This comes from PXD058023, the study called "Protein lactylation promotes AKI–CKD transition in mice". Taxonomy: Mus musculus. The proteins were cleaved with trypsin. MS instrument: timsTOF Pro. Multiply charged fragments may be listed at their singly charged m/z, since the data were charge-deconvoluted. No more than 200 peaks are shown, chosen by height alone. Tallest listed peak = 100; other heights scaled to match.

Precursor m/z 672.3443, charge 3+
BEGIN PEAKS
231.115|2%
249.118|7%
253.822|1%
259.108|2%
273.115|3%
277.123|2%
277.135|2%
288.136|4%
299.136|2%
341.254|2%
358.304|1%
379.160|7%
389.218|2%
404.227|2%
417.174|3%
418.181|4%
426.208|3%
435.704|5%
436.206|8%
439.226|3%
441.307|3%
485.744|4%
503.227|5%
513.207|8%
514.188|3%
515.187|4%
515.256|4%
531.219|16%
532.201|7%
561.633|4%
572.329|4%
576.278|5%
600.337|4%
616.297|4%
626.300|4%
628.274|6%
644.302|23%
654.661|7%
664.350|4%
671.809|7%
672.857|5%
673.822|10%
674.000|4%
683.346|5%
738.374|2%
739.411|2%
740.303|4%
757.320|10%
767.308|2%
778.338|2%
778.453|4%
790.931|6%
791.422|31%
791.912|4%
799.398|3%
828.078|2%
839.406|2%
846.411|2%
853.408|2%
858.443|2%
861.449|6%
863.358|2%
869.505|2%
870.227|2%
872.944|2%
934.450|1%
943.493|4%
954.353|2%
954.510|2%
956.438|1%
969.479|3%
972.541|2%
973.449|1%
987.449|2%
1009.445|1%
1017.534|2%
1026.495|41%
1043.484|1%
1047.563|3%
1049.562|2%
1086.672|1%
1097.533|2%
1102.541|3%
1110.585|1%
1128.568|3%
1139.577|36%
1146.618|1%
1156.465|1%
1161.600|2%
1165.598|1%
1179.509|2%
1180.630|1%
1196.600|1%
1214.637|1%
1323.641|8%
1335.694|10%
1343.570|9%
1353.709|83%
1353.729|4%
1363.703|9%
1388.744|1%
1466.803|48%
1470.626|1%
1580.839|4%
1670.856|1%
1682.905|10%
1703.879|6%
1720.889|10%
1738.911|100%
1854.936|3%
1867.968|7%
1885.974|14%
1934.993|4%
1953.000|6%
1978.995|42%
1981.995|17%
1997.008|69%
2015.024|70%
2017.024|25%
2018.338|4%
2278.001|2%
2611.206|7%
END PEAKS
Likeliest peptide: EFGTNIK[+86.0368]LGVIEDHSNR
Match probability: 0.90
Modifications: hydroxyisobutyrylation on K7; Theoretical neutral mass: 2014.0120 Da; Precursor error: -0.4 ppm; Intensity explained: 53%; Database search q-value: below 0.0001; Protein: Endoplasmin (Hsp90b1, P08113); Location: 487-503; Protein's organism: Mus musculus; Observed mass: 2014.011 Da
Labelled peaks: 628.274 y5, 757.320 y6, 379.160 y6++, 435.704 y7++, 969.479 y8, 1026.495 y9, 1139.577 y10, 1353.709 y11, 1466.803 y12, 1580.839 y13, 790.931 y13++, 1738.911 y15, 1885.974 y16, 943.493 y16++, 277.123 b2, 740.303 y6-NH3, 1335.694 y11-H2O, 1720.889 y15-H2O, 861.449 y15-NH3++, 1867.968 y16-H2O, 259.108 b2-H2O, 417.174 b4-H2O, 531.219 b5-H2O, 532.201 b5-NH3, 644.302 b6-H2O, 858.443 b7-H2O, 2015.024 prec, 441.307 int IK[+86.0368]L